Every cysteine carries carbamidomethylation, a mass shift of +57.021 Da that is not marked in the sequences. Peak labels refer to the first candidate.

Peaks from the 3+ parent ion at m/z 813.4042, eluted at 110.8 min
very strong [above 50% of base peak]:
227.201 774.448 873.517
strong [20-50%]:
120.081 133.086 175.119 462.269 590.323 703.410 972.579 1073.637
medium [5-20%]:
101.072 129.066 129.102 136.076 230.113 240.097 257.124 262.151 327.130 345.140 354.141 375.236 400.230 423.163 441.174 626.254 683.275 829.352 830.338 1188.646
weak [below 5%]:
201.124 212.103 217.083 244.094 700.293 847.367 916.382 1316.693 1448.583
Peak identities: 175.119: y1, 262.151: y2, 375.236: y3, 462.269: y4, 590.323: y5, 703.410: y6, 774.448: y7, 873.517: y8, 972.579: y9, 1073.637: y10, 1188.646: y11, 1316.693: y12, 257.124: b2, 700.293: b7, 847.367: b8, 240.097: b2-17, 354.141: b3-17, 441.174: b4-17, 626.254: b6-17, 683.275: b7-17, 829.352: b8-18, 830.338: b8-17, 916.382: b9-18, 1448.583: b14-18, 101.072: a1, 201.124: internal-TV, 212.103: internal-TQ-18, 217.083: internal-DT, 230.113: internal-TQ, 244.094: internal-QD, 327.130: internal-TQD-18, 345.140: internal-TQD, 120.081: imm(F)
Sequences that fit:
  QQNSQGGFSSTQDTVVALQSLSR	0.99
PTMs: none
Chemical formula: C100H164N32O39
Mass error: +3.0 ppm
Explained intensity: 79%
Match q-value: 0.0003
From protein: Alpha-2-macroglobulin (A2M, A0A8C0PDB0)
Residues: 1242-1264
Species: Canis lupus

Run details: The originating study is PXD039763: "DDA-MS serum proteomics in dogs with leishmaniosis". The material is from Canis lupus familiaris. The sample: material: serum; extract: SCX elution 100 mM NH4HCO3. Enzymatic digestion was performed using trypsin. Spectrometer: Q Exactive.